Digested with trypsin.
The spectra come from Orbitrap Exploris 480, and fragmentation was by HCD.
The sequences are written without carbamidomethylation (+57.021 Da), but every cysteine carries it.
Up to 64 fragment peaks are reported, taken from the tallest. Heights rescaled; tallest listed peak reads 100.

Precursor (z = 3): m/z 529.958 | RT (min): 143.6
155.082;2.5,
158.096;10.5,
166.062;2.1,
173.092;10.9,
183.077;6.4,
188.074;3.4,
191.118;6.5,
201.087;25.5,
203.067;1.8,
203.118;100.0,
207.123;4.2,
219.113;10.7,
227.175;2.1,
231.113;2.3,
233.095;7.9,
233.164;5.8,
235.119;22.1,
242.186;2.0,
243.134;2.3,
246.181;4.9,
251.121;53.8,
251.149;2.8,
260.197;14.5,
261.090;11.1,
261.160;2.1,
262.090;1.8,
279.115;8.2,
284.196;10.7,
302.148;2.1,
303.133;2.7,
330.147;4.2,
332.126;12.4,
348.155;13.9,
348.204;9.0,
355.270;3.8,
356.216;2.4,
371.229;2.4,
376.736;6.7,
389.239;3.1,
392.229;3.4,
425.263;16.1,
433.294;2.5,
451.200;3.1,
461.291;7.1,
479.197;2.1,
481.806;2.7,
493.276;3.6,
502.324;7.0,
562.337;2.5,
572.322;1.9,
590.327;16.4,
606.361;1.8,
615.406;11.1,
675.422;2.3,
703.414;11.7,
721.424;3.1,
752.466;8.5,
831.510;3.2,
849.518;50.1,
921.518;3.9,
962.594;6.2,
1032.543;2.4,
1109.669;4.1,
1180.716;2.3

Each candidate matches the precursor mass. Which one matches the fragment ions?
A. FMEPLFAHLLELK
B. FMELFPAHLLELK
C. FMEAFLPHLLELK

C: FMEAFLPHLLELK.

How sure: firm
Fragment assignments:
ion	m/z
y2-H2O	242.186
a2	251.121
y2	260.197
b2	279.115
int(EAF-H2O)	330.147
int(MEA)	332.126
int(EAF)	348.155
int(LPH)	348.204
int(LLE)	356.216
y3-H2O	371.229
y6++	376.736
y3	389.239
y7++	425.263
a4	451.200
b4	479.197
y8++	481.806
int(HLLE)	493.276
y4	502.324
int(PHLLE)	590.327
y5	615.406
int(PHLLEL)	703.414
y6	752.466
y7-H2O	831.510
y7	849.518
y8	962.594
y9	1109.669
y10	1180.716